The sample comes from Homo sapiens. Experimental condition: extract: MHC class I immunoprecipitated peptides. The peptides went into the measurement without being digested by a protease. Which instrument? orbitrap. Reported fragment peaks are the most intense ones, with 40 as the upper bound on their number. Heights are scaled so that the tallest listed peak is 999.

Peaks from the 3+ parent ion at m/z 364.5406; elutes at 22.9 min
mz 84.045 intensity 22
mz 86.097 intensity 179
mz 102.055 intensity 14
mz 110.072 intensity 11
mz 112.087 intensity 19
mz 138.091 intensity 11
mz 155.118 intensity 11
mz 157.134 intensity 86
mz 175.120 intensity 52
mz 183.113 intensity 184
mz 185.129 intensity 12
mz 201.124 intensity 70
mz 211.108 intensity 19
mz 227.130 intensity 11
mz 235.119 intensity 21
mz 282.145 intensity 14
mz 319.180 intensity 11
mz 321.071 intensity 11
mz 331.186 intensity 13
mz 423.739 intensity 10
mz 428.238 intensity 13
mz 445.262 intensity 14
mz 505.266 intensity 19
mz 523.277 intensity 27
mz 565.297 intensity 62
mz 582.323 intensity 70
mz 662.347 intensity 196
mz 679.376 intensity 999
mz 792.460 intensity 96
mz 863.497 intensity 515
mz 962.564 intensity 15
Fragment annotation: 175.120: y_1 +R, 445.262: y_3 +NR, 582.323: y_4 +H, 679.376: y_5 +P, 792.460: y_6 +I, 863.497: y_7 +A, 962.564: y_8 +V, 428.238: y_3-NH3, 565.297: y_4-NH3, 662.347: y_5-NH3, 423.739: y_7-NH3 2+, 211.108: b_2-H2O, 282.145: b_3-H2O, 102.055: a_1, 201.124: a_2, 157.134: int(AI-CO), 185.129: int(AI), 235.119: int(PH), 505.266: int(PHNR), 84.045: imm(E-H2O), 86.097: imm(L/I), 110.072: imm(H), 112.087: imm(R-NH3)
Top candidate: EVAIPHNRR, probability 99%
Modified residues: none | Calculated mass: 1090.5996 Da | Mass error: +0.4 ppm | Intensity explained: 90% | Source protein: Kinesin-like protein KIF18A (KIF18A, Q8NI77) | Residues: 750-758 | Measured neutral mass: 1090.600 Da